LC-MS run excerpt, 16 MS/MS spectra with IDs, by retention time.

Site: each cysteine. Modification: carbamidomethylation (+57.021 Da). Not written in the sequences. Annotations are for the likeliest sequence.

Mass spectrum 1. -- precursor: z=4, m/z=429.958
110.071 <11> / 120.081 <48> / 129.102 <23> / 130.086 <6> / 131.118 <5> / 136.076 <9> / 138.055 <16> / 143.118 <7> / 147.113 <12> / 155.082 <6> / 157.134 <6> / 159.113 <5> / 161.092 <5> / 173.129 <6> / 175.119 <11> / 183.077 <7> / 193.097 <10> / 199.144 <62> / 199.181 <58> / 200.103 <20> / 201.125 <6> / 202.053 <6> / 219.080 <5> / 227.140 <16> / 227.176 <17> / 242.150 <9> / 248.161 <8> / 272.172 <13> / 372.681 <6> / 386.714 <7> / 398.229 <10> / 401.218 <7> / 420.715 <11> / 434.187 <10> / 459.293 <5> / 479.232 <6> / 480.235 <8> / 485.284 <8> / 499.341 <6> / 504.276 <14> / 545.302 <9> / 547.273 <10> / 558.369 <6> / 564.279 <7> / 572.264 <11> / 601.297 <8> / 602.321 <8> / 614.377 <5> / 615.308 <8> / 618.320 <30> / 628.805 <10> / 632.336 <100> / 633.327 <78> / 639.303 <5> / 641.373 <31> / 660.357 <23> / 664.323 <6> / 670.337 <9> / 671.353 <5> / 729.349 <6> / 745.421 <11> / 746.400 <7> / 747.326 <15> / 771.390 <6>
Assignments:
mz,ion
120.081,F immonium
272.172,y2
175.119,y1
110.071,H immonium
572.264,y10++
628.805,y11++
602.321,y5
479.232,y8++
664.323,y12++
Assignment: FNQALADHSMSDKPR (90%)

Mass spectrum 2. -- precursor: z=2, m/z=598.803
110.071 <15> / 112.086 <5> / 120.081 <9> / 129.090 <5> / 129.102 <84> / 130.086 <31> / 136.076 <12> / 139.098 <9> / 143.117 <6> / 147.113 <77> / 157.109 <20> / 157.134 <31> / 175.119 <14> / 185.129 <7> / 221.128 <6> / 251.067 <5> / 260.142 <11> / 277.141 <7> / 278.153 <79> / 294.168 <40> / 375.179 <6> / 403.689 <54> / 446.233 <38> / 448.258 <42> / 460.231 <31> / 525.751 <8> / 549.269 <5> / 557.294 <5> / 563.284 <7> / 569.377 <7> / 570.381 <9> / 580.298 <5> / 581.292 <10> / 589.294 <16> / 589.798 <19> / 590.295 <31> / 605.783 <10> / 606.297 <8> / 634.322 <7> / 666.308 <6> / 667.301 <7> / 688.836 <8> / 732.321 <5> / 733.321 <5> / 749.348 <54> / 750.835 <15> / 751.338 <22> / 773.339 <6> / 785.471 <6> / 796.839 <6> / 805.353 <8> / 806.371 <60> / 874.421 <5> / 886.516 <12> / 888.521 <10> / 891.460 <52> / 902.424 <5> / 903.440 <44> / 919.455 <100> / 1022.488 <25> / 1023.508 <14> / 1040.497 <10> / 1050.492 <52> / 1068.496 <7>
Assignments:
mz,ion
919.455,b8
129.102,y1-H2O
278.153,y2
147.113,y1
806.371,b7
403.689,b7++
749.348,b6
891.460,a8
1050.492,b9
903.440,y8
448.258,y4
294.168,b2
460.231,b8++
130.086,y1-NH3
590.295,p-NH3++
1022.488,y9-H2O
589.798,p-H2O++
110.071,H immonium
260.142,y2-H2O
1040.497,y9
525.751,b9++
563.284,y5
634.322,b5
277.141,b2-NH3
375.179,b6++
902.424,b8-NH3
112.086,R-NH3 immonium
732.321,b6-NH3
Assignment: RHPGWDGIMK (99%)

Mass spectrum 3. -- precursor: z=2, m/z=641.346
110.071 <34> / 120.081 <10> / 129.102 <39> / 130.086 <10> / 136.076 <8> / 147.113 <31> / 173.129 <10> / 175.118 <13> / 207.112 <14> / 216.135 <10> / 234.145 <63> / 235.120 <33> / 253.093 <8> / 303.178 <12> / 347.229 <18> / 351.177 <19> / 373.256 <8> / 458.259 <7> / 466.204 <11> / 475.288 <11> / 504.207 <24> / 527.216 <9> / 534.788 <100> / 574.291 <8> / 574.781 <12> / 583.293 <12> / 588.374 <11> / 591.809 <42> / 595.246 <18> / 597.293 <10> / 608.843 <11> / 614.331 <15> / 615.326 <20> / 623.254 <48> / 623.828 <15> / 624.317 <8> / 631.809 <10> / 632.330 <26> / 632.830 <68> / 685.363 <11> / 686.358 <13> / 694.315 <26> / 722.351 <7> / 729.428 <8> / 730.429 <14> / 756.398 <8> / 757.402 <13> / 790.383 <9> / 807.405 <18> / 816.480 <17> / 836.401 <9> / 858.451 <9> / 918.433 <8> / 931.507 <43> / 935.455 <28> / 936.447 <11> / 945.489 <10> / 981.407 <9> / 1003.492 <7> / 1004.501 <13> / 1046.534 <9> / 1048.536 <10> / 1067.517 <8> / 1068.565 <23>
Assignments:
mz,ion
534.788,y9++
632.830,p-NH3++
234.145,y2
931.507,y8
591.809,y10++
129.102,y1-H2O
110.071,H immonium
147.113,y1
935.455,b8
694.315,b6
1068.565,y9
351.177,b3
595.246,b5
807.405,b7
347.229,y3
816.480,y7
583.293,y10-NH3++
466.204,b4
588.374,y5
475.288,y4
130.086,y1-NH3
216.135,y2-H2O
1048.536,b9
918.433,b8-NH3
253.093,int. HD
458.259,y4-NH3
Assignment: VNHDEVLQISK (99%)

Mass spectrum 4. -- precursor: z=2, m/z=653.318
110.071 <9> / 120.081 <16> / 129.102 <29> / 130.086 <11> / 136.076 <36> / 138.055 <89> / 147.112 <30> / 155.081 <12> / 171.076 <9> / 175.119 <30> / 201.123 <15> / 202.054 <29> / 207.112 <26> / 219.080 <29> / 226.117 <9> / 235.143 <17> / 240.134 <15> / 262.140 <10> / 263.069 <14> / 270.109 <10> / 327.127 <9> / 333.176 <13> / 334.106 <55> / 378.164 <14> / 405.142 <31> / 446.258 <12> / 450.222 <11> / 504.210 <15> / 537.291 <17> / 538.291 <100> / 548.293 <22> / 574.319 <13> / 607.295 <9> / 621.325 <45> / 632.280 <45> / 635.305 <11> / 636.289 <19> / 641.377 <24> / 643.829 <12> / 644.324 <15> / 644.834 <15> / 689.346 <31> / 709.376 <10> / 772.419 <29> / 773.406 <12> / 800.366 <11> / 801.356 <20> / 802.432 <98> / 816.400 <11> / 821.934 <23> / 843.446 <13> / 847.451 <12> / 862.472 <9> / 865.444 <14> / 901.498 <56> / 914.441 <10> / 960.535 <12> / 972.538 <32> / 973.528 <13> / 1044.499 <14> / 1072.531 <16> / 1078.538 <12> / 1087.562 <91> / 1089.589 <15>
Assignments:
mz,ion
802.432,y7
1087.562,y10
901.498,y8
334.106,b3
621.325,p-CH4SO++
972.538,y9
689.346,y6
405.142,b4
147.112,y1
129.102,y1-H2O
219.080,b2
504.210,b5
644.324,p-H2O++
1044.499,b10
574.319,y5
333.176,y3
446.258,y4
155.081,b2-CH4SO
130.086,y1-NH3
270.109,b3-CH4SO
262.140,y2
Assignment: AM(ox)DAVLDQLADK (90%)

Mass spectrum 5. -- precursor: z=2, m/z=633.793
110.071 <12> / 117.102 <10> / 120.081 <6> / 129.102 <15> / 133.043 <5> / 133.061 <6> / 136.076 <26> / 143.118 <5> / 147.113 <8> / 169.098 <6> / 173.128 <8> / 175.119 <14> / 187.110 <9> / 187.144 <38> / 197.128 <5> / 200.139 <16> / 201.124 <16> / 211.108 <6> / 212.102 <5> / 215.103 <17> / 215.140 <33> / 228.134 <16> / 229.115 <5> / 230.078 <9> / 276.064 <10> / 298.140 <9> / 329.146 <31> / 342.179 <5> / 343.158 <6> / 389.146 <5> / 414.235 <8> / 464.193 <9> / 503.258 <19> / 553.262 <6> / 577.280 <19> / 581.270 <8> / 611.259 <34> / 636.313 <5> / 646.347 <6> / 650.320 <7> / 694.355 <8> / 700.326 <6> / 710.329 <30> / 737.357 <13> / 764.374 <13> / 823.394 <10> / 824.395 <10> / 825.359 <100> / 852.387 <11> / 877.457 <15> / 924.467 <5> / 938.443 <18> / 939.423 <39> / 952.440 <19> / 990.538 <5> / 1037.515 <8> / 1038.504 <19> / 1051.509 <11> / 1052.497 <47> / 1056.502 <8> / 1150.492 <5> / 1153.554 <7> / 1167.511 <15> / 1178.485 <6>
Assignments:
mz,ion
825.359,y6
611.259,y4
329.146,b3
710.329,y5
938.443,y7
215.103,b2
1167.511,y9
175.119,y1
187.110,a2
464.193,y3
120.081,F immonium
133.043,C(cam) immonium
1150.492,y9-NH3
Assignment: VDNIDVFCER (99%)

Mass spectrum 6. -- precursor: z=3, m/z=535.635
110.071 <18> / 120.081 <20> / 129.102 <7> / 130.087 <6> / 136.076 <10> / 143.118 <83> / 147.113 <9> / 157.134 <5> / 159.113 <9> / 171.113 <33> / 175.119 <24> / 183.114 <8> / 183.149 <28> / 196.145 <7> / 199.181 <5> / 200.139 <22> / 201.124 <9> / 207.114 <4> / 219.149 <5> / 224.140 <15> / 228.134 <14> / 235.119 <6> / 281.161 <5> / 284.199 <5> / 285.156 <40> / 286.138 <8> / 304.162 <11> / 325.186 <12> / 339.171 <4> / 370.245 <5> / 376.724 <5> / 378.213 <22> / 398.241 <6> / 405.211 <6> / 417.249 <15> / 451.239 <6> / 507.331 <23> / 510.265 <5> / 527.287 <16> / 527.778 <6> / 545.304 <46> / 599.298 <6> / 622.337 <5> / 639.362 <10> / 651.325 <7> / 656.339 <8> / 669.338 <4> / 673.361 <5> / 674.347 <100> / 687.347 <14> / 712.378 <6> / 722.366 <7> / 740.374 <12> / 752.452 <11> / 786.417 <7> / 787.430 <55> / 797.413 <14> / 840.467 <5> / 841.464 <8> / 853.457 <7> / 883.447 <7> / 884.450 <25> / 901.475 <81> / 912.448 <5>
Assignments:
mz,ion
110.071,H immonium
740.374,b7
752.452,y6
639.362,y5
136.076,Y immonium
147.113,y1
129.102,y1-H2O
853.457,b8
722.366,b7-H2O
651.325,b6-H2O
712.378,a7
235.119,b2
130.087,y1-NH3
376.724,y6++
622.337,y5-NH3
669.338,b6
Assignment: HPAYLSALLQQHVK (90%)
Probable co-eluting peptide: GLNLEQLER (2+), giving b2 171.113, y1 175.119, b3 285.156, y2 304.162, b4 398.241, y3 417.249, y4 545.304, y5 674.347, y6 787.430, y7 901.475

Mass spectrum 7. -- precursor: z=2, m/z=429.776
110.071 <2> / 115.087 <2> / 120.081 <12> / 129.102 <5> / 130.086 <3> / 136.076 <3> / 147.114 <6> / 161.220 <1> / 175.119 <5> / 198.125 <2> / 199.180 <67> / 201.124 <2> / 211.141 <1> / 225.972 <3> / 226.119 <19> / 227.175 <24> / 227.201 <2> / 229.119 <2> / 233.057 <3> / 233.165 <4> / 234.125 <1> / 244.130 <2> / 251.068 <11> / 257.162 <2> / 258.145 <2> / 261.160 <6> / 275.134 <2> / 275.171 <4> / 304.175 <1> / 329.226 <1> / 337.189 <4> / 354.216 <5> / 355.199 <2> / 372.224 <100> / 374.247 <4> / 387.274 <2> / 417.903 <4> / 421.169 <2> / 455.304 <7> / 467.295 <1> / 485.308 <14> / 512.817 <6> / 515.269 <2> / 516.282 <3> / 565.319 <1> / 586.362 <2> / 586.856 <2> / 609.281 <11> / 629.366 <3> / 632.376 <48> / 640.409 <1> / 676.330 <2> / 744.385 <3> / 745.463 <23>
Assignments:
mz,ion
372.224,y3
199.180,a2
632.376,y5
227.175,b2
745.463,y6
226.119,int. PQ
485.308,y4
120.081,F immonium
261.160,int. LF
147.114,y1
354.216,y3-H2O
129.102,y1-H2O
233.165,int. LF-CO
275.171,y2
374.247,b3
130.086,y1-NH3
198.125,int. PQ-CO
258.145,y2-NH3
355.199,y3-NH3
257.162,y2-H2O
467.295,y4-H2O
Assignment: ILFLPQK (99%)

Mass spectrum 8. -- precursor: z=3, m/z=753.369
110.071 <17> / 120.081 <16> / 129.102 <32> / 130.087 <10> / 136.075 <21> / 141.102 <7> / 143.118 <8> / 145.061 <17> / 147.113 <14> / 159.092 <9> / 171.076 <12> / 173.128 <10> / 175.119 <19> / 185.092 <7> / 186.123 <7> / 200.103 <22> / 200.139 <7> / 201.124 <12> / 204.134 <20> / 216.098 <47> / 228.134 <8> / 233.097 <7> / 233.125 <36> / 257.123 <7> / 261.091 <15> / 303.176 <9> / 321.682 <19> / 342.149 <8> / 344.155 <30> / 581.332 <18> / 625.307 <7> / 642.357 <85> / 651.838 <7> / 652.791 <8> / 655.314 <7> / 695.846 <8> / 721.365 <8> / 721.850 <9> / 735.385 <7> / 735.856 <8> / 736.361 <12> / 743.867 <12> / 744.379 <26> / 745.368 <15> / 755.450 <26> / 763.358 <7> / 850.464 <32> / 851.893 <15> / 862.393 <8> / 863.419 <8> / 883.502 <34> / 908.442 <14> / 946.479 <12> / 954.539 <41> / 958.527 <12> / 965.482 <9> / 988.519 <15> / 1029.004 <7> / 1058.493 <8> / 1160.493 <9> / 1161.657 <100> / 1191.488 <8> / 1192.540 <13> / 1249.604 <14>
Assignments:
mz,ion
642.357,y5
954.539,y8
883.502,y7
755.450,y6
175.119,y1
321.682,y5++
261.091,b2
303.176,y2
342.149,b3-H2O
1191.488,b10
233.097,a2
Assignment: EMVANQEQM(ox)NLAQLPLEQR (90%)

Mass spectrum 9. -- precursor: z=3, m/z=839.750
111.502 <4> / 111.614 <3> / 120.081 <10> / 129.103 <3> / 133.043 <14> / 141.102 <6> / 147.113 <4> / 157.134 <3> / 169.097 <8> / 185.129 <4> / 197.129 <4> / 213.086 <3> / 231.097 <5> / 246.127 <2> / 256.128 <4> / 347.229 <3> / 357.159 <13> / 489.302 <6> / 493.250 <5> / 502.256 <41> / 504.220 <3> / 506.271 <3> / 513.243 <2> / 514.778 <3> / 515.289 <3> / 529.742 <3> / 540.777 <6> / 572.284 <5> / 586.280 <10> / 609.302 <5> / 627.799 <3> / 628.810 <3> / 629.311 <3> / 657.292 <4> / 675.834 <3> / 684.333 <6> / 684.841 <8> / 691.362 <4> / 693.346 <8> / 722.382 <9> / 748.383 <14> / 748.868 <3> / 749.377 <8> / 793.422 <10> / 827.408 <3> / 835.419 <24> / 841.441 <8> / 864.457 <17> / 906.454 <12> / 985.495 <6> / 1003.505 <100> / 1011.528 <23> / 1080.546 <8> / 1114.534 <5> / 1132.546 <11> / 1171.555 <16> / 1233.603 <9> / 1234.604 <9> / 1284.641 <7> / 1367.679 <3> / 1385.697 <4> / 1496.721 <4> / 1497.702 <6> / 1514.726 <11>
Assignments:
mz,ion
1003.505,y11
502.256,y11++
835.419,y9
1011.528,b10
864.457,b9
1171.555,b11
133.043,C(cam) immonium
748.383,y8
906.454,y10
1514.726,b14
1132.546,y12
120.081,F immonium
586.280,b11++
793.422,b8
722.382,b7
1233.603,y13
1234.604,y13 M+1
169.097,int. PA
693.346,b13++
1284.641,b12
141.102,int. PA-CO
489.302,y5
985.495,y11-H2O
231.097,int. TE
609.302,b6
493.250,y11-H2O++
1114.534,y12-H2O
1496.721,b14-H2O
185.129,b2
147.113,y1
691.362,y7
256.128,int. PAS
1385.697,b13
1367.679,b13-H2O
213.086,int. TE-H2O
347.229,y3
748.868,b14-H2O++
157.134,a2
506.271,b10++
129.103,y1-H2O
Assignment: LATGEHIAAFCLTEPASGSDAASIK (99%)

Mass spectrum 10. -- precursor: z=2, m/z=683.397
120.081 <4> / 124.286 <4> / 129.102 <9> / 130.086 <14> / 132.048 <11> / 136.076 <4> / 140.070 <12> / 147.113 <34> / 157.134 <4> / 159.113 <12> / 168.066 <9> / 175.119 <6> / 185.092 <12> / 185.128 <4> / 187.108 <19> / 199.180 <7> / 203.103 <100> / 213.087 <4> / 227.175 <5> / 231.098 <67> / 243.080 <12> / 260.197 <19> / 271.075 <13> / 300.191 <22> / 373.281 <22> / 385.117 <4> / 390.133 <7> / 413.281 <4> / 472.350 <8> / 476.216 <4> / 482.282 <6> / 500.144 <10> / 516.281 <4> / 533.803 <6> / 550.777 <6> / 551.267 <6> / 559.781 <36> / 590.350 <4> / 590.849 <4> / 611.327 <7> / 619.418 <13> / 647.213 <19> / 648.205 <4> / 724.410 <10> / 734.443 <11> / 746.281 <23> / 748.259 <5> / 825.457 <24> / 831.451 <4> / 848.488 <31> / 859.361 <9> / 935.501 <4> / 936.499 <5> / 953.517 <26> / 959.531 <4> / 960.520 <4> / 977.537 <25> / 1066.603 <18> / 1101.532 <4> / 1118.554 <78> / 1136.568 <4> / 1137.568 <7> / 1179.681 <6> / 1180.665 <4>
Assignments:
mz,ion
953.517,y8
825.457,y7
300.191,b3
187.108,b2
1066.603,y9
159.113,a2
724.410,y6
611.327,y5
482.282,y4
175.119,y1
1179.681,y10
533.803,y9++
590.849,y10++ M+1
590.350,y10++
935.501,y8-H2O
Assignment: SVILQTLEGHLR (99%)
Probable co-eluting peptide: TECENDFVLIK (2+), giving y1 147.113, b2 231.098, y2 260.197, y3 373.281, y4 472.350, y5 619.418, y6 734.443, y7 848.488, y8 977.537, y9 1137.568

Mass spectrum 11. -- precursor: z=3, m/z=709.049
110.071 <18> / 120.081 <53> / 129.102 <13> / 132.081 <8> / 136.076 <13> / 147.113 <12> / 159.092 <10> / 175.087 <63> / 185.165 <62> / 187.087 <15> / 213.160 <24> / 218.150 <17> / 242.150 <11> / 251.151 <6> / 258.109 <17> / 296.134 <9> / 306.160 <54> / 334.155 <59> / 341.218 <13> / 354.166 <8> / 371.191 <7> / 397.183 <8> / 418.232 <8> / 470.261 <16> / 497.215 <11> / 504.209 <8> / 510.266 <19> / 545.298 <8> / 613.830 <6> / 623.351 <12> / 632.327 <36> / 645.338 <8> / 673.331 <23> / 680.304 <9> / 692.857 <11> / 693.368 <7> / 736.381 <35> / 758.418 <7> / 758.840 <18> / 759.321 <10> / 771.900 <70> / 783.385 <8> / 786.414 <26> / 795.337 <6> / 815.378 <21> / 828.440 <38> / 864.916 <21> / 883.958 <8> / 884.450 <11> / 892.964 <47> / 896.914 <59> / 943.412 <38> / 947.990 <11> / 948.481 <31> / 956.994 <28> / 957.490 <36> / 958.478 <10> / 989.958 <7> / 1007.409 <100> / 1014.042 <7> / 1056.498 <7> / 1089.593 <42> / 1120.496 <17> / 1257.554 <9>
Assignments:
mz,ion
771.900,y15++
185.165,a2
120.081,F immonium
892.964,y17++
1089.593,y10
828.440,y16++
632.327,b12-NH3++
957.490,y18++ M+1
736.381,y14++
948.481,y18-NH3++
956.994,y18++
213.160,b2
510.266,b10-NH3++
110.071,H immonium
258.109,int. QE
218.150,y2
470.261,b4
129.102,y1-H2O
341.218,b3
147.113,y1
884.450,y17-NH3++
242.150,int. LQ
947.990,y18-H2O++
296.134,int. GTH
883.958,y17-H2O++
418.232,y4
545.298,y10++
371.191,int. LQE
613.830,y11++
Assignment: VLQEIASGTHPFSQVLAEAK (99%)
Probable co-eluting peptide: FWYLTSAHIPDDAM(ox)EGTR (3+), giving b2 334.155, b3 497.215, y6 680.304, y9 1007.409, y10 1120.496, y11 1257.554

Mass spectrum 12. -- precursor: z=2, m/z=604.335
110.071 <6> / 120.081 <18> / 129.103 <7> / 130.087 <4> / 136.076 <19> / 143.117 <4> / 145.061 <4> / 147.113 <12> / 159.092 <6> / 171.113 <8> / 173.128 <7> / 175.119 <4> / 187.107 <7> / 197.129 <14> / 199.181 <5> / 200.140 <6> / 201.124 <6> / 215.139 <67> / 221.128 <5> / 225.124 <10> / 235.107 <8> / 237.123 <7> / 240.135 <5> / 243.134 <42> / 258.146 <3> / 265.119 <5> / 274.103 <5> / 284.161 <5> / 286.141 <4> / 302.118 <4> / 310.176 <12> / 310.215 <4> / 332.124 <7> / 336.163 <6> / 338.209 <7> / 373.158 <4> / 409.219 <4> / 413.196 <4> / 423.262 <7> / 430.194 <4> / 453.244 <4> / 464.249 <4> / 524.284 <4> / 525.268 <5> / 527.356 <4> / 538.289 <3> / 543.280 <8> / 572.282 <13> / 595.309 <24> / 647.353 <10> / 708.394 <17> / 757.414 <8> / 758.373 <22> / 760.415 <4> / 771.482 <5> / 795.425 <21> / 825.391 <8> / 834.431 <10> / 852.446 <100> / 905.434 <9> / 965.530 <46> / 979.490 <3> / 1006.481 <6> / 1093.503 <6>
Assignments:
mz,ion
852.446,y8
215.139,a2
965.530,y9
243.134,b2
595.309,y5
795.425,y7
136.076,Y immonium
708.394,y6
147.113,y1
310.176,y2
225.124,b2-H2O
834.431,y8-H2O
171.113,int. IG
129.103,y1-H2O
423.262,y3
338.209,b3-H2O
240.135,int. IGS-H2O
143.117,int. IG-CO
130.087,y1-NH3
145.061,int. GS
286.141,int. LGD
258.146,int. IGS
538.289,y4
Assignment: ELIGSLGDIYK (99%)
Probable co-eluting peptide: LSTFWYYAR (2+), giving y1 175.119, b2 201.124, y3 409.219, y4 572.282, y6 905.434, y7 1006.481, y8 1093.503

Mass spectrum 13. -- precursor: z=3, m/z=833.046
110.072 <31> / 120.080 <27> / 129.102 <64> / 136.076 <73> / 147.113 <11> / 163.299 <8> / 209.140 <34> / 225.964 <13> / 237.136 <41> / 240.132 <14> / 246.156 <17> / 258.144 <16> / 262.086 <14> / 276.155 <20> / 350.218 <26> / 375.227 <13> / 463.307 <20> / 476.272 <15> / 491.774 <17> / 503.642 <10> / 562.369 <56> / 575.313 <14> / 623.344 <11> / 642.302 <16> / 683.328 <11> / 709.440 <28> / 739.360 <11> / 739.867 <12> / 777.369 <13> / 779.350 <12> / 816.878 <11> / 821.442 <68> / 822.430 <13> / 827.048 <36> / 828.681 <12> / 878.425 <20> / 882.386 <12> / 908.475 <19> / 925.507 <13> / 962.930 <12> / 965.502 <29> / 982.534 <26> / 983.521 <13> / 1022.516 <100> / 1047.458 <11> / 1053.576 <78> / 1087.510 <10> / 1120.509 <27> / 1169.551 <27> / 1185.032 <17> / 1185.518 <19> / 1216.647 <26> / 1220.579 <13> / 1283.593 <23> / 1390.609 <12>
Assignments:
mz,ion
827.048,p-H2O+++
110.072,H immonium
120.080,F immonium
1120.509,y19++
878.425,y8
246.156,y2
1185.032,y20++
258.144,b2
240.132,b2-H2O
575.313,y5
1220.579,b10-H2O
777.369,y7
882.386,y15++
1390.609,y12
816.878,y14++
Assignment: KEFTDLMIEMEDHTSDLSEAR (90%)
Probable co-eluting peptide: HVIIVFTDGAYNM(ox)GGSPTFTVEK (3+), giving y1 147.113, b2 237.136, y2 276.155, b3 350.218, y3 375.227, b4 463.307, y4 476.272, b5 562.369, y5 623.344, b6 709.440, y7 821.442, y8 908.475, y9 965.502, b9 982.534, y10 1022.516, b10 1053.576, y11 1169.551, b11 1216.647, y12 1283.593

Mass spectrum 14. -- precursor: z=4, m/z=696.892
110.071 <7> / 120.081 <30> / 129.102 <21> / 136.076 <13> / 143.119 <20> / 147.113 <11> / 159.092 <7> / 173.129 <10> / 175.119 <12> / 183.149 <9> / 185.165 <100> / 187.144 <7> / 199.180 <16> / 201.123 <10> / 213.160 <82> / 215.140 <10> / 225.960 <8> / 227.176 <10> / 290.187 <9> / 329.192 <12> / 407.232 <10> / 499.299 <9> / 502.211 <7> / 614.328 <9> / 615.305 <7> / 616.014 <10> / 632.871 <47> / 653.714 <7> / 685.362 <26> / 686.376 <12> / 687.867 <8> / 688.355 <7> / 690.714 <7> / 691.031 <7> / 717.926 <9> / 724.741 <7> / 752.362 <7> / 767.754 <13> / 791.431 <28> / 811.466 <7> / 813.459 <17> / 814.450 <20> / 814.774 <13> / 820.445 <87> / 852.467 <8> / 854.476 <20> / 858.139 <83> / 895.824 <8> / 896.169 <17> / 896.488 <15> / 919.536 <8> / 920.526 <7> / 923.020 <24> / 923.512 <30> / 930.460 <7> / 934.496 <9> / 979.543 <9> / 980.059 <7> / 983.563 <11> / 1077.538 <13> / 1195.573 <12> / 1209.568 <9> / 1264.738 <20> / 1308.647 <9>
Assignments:
mz,ion
185.165,a2
820.445,y24+++
858.139,y25+++
213.160,b2
632.871,y13++
791.431,y23+++
685.362,y7
923.020,y18++
854.476,y17++
1264.738,y13
813.459,y8
199.180,int. LI-CO
767.754,y22+++
175.119,y1
329.192,y3
983.563,y10
407.232,y8++
201.123,int. IS
227.176,int. LI
173.129,int. IS-CO
979.543,y19++
717.926,y15++
499.299,y5
614.328,y6
895.824,y26+++
110.071,H immonium
724.741,y21+++
159.092,W immonium
Assignment: VLISAEDVLHSWAVPALGIKADAVPGR (99%)

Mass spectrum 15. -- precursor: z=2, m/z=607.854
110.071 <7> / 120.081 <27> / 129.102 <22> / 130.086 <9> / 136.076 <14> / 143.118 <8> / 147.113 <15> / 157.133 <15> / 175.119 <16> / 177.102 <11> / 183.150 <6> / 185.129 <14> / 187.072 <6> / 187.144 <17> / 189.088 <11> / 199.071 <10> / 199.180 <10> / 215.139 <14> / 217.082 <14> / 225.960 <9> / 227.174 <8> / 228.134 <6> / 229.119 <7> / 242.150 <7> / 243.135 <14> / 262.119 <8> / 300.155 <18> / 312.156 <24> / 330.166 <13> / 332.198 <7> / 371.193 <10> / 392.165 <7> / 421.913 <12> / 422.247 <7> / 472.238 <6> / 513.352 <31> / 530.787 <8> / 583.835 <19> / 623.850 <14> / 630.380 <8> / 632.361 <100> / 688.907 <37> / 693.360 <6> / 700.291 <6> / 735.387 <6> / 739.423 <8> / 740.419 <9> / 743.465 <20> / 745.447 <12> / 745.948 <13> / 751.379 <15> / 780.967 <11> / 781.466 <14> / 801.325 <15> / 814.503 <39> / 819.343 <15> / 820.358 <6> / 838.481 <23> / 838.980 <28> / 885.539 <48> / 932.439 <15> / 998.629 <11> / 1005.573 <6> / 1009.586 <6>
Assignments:
mz,ion
885.539,y8
814.503,y7
312.156,b3-H2O
129.102,y1-H2O
743.465,y6
147.113,y1
217.082,b2
330.166,b3
998.629,y9
189.088,a2
199.071,b2-H2O
371.193,int. LQE
130.086,y1-NH3
630.380,y5
472.238,b5
Assignment: DTLAALQELLK (99%)

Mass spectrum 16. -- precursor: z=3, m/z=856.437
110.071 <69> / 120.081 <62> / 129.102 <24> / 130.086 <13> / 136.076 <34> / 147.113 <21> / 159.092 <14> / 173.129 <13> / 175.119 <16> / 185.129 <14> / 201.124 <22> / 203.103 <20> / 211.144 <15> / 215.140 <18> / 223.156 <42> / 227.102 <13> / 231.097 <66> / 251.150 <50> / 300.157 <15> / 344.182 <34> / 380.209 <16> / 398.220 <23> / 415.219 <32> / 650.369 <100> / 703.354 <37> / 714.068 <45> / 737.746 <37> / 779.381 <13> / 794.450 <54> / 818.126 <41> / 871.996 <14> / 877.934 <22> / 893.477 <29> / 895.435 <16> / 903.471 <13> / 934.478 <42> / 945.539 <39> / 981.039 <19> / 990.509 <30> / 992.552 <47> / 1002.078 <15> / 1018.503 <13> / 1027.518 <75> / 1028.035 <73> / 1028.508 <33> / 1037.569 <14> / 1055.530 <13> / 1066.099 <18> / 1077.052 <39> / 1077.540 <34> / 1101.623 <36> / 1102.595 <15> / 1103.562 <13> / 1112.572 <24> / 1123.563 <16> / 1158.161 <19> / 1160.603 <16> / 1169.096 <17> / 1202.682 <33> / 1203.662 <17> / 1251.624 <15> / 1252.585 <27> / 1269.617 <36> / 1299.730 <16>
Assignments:
mz,ion
1027.518,y19++
110.071,H immonium
231.097,b2
934.478,y18++
1077.052,y20++
703.354,y7
344.182,b3
415.219,b4
990.509,y10
1112.572,y21++
129.102,y1-H2O
877.934,y17++
147.113,y1
203.103,a2
1169.096,y22++
1123.563,b10-H2O
1160.603,y12
159.092,W immonium
1018.503,y19-H2O++
130.086,y1-NH3
903.471,y9
1103.562,y21-H2O++
Assignment: TELAVWLEQAEHAVSSLPATATDK (90%)

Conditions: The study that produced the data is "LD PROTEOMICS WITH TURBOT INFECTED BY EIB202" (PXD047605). The sample is from Scophthalmus maximus. Sample conditions: material: liver lipid droplets; time: 48 hours post-injection; treatment: PBS injection (control). Proteins were digested with trypsin. The mass spectrometer used was Q Exactive HF, with HCD as the fragmentation method.